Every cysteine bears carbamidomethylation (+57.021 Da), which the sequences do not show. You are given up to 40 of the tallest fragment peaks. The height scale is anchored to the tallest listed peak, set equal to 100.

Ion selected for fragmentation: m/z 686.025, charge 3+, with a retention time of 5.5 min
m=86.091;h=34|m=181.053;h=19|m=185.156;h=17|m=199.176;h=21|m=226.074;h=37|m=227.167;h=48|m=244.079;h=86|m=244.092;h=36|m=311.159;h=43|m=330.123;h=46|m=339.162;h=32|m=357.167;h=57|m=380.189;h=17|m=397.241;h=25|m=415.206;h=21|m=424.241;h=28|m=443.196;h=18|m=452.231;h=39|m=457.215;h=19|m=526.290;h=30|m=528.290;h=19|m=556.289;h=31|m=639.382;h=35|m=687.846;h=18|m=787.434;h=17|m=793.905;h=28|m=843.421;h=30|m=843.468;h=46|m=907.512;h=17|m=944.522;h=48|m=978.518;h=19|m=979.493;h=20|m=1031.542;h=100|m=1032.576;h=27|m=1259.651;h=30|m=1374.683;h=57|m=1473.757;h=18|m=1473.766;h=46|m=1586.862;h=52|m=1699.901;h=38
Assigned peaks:
mz,ion
526.290,y(4)
639.382,y(5)
843.468,y(7)
944.522,y(8)
1031.542,y(9)
1259.651,y(11)
1374.683,y(12)
687.846,y(12)++
1473.757,y(13)
1586.862,y(14)
1699.901,y(15)
244.092,b(2)
339.162,b(3)-H2O
380.189,internal LEH
Proposed peptide: ENIIIVDDLSTGFLEHIK - 50%; else ENIIIVDDLSTGFLEHLK - 50%

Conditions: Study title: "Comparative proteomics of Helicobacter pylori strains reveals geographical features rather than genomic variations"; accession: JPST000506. Recorded for this sample: organism: Helicobacter pylori. The digesting enzyme was trypsin.